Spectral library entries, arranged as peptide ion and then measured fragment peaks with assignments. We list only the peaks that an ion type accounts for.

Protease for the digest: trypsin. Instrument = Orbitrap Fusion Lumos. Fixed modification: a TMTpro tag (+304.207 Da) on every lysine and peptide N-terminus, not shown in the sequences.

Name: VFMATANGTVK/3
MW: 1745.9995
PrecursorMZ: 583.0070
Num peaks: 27
275.698 3 y2(2+)
305.214 8 cleaved tag
345.728 3 y4-18(2+)
376.289 6 a1
404.283 29 b1
451.320 100 y1
523.357 4 a2
550.389 52 y2
551.351 71 b2
633.422 2 y3-18
651.437 13 y3
654.397 5 a3
682.392 71 b3
690.445 6 y4-18
708.458 14 y4
725.429 5 a4
753.429 53 b4
804.489 3 y5-18
805.477 5 y5-17
822.501 8 y5
836.468 17 b5-18
854.476 19 b5
876.512 4 y6-17
907.504 4 b6-18
925.514 7 b6
1039.548 2 b7
1180.606 2 b9-17
Conf.: secure

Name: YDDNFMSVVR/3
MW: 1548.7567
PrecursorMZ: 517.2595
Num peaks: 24
120.081 56 immonium F
136.076 4 immonium Y
175.119 18 y1
231.061 3 int(DD)
257.161 13 y2-17
274.187 12 y2
300.138 6 int(MSV-18)
305.213 10 cleaved tag
318.150 3 int(MSV)
373.256 13 y3
440.286 5 a1
443.259 3 y4-17
460.287 100 y4
468.277 34 b1
573.316 5 y5-18
583.304 28 b2
591.326 58 y5
698.332 42 b3
738.400 11 y6
784.382 7 a4
795.351 4 b4-17
812.375 47 b4
931.449 6 a5
959.440 5 b5
Conf.: secure

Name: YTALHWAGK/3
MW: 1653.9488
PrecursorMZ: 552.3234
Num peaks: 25
110.071 70 immonium H
159.091 15 immonium W
296.150 6 int(HW-28)
305.213 6 cleaved tag
324.145 6 int(HW)
440.281 2 a1
445.756 28 b5(2+)
451.320 17 y1
451.760 3 y5(2+)
468.278 12 b1
508.341 41 y2
538.794 4 b6(2+)
569.325 18 b2
574.311 4 b7(2+)
579.378 65 y3
612.366 6 a3
622.353 5 b3-18
640.362 74 b3
725.452 13 a4
753.446 100 b4
765.457 34 y4
862.510 6 a5
890.504 7 b5
902.518 5 y5
1187.675 1 y8
Conf.: secure

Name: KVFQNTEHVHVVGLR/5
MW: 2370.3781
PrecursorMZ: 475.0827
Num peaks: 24
110.071 29 immonium H
120.080 35 immonium F
175.118 22 y1
209.139 9 int(HV-28)
237.134 8 int(HV)
249.097 5 int(EH-18)
267.108 6 int(EH)
345.224 32 y3
369.262 85 b1(2+)
418.796 100 b2(2+)
444.292 45 y4
492.330 52 b3(2+)
514.291 7 y9-18(2+)
543.360 22 y5
556.358 18 b4(2+)
613.382 8 b5(2+)
622.331 7 y11-17(2+)
680.419 52 y6
686.364 9 y12-17(2+)
728.427 8 b7(2+)
779.486 17 y7
788.443 11 b8-17(2+)
796.954 5 b8(2+)
916.546 8 y8
Conf.: secure